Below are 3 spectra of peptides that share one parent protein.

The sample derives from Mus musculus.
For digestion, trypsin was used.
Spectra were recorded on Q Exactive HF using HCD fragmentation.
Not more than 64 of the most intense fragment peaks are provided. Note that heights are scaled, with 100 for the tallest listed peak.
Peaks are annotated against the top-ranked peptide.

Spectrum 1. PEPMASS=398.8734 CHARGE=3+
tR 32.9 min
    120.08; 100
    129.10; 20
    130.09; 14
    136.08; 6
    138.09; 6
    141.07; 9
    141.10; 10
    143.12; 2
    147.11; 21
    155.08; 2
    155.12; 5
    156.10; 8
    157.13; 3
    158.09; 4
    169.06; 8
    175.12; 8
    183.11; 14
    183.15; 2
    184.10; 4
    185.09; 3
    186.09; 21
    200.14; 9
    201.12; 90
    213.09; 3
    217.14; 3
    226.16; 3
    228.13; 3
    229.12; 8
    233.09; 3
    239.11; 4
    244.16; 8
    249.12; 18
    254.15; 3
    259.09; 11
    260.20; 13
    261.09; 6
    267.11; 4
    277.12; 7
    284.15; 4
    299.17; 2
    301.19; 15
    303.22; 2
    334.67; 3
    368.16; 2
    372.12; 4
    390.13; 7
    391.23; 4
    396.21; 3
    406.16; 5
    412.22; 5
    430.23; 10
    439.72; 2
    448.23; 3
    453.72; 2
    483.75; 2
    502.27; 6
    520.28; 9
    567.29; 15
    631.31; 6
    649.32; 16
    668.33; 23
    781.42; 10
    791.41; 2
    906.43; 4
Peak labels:
- y1, 147.11
- y2, 244.16
- y3, 301.19
- y4, 430.23
- y5, 567.29
- y5 2+, 284.15
- y6, 668.33
- y6 2+, 334.67
- y7, 781.42
- y8 2+, 448.23
- y9 2+, 483.75
- b2, 229.12
- y1-H2O, 129.10
- y1-NH3, 130.09
- y2-H2O, 226.16
- y4-H2O, 412.22
- y8-NH3 2+, 439.72
- a2, 201.12
- internal-LAN, 299.17
- internal-THE, 368.16
Leading candidate: DLANLTHEGPK (99%)

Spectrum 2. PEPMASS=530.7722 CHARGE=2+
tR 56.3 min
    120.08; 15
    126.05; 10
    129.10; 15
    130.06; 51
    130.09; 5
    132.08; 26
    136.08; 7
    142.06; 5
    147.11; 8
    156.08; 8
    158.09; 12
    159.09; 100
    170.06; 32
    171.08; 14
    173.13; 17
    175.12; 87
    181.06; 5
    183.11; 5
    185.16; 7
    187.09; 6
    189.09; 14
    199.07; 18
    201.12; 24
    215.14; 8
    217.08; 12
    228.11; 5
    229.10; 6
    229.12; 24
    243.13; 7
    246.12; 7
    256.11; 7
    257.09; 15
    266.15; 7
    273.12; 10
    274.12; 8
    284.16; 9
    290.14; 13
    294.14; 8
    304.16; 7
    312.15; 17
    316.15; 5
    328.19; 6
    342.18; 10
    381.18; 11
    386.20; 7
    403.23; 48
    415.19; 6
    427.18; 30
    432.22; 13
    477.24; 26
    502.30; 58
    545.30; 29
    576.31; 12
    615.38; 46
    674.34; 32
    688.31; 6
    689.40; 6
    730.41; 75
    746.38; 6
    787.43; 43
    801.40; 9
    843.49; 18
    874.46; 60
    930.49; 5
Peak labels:
- y1, 175.12
- y2, 304.16
- y3, 432.22
- y4, 545.30
- y5, 674.34
- y6, 787.43
- y7, 874.46
- b2, 274.12
- y1-NH3, 158.09
- y3-NH3, 415.19
- b2-H2O, 256.11
- a2, 246.12
- imm W, 159.09
Leading candidate: WSLELQER (99%)
Probably mixed in: ESIDLVLDR, 2+, precursor 530.29. Ions: b2 217.08, y2 290.14, y3 403.23, y4 502.30, y5 615.38, y6 730.41, y7 843.49

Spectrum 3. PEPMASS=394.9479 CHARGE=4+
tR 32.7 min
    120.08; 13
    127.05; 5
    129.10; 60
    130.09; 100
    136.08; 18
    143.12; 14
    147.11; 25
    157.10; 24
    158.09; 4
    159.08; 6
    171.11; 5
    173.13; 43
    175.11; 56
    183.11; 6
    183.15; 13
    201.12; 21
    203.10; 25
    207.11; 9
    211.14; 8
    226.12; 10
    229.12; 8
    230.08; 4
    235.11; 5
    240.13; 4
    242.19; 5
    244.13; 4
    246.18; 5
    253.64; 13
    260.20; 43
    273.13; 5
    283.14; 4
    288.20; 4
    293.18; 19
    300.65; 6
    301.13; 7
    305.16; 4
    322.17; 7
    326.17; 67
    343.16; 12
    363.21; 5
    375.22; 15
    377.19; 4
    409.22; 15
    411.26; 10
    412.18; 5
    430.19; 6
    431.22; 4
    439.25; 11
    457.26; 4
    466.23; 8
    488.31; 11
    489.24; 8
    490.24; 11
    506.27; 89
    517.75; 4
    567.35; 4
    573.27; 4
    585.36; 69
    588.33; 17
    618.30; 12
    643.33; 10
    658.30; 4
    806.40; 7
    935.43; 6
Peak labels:
- y3, 409.22
- y4, 506.27
- y4 2+, 253.64
- y5, 643.33
- y5 2+, 322.17
- y6, 806.40
- y7, 935.43
- y8 2+, 517.75
- y10 3+, 431.22
- b2, 171.11
- y1-NH3, 158.09
- y2-NH3, 305.16
- y4-NH3, 489.24
- y9-H2O 2+, 573.27
- a2, 143.12
- internal-GDKE, 430.19
- imm F, 120.08
- imm Y, 136.08
Leading candidate: IGDKEVEYHPSFR (99%)

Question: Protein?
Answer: Dynein axonemal heavy chain 17 (Dnah17, Q69Z23).